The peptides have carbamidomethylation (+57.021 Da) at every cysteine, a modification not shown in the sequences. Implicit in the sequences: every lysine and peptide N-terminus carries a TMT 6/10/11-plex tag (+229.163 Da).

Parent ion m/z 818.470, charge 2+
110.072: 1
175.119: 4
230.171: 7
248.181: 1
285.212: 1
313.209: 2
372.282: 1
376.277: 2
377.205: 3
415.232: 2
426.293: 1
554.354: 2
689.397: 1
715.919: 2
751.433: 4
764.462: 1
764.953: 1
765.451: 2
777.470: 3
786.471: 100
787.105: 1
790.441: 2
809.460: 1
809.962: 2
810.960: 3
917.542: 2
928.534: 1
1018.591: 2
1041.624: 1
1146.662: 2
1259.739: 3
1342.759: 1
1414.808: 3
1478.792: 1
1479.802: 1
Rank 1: M(ox)LQTSSVLVSGLR
Confidence in the match: 90%
Alternative assignments: n/a
PTMs: oxidation on M1 | Molecular formula: C67[13C]4H127N18[15N]O22S | Calculated monoisotopic mass: 1634.9228 Da | Cleavages seen: 5 of 12 | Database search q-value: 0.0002 | Taxon: Rattus norvegicus | Precursor neutral mass: 1634.925 Da | Order not shown by the fragments: S5-L12
Annotated peaks:
175.12: y1+
230.17: whole tag
377.21: b1+
415.23: y4-NH3+
426.29: b2-CH4SO+
554.35: b3-CH4SO+
786.47: prec-CH4SO++
809.46: prec-H2O++
809.96: prec-NH3++
917.54: y9+
928.53: b7-CH4SO+
1018.59: y10+
1146.66: y11+
1259.74: y12+

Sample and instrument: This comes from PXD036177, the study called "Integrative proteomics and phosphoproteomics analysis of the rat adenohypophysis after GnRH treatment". The biological material was derived from Rattus norvegicus. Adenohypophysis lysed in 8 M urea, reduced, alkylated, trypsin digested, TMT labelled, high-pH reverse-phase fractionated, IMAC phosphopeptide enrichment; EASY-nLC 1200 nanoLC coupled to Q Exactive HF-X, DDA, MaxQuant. Sample details: material: adenohypophysis; multiplexed conditions: negative control and GnRH (gonadorelin) treated. Proteolysis: trypsin. Fragmentation was carried out by HCD.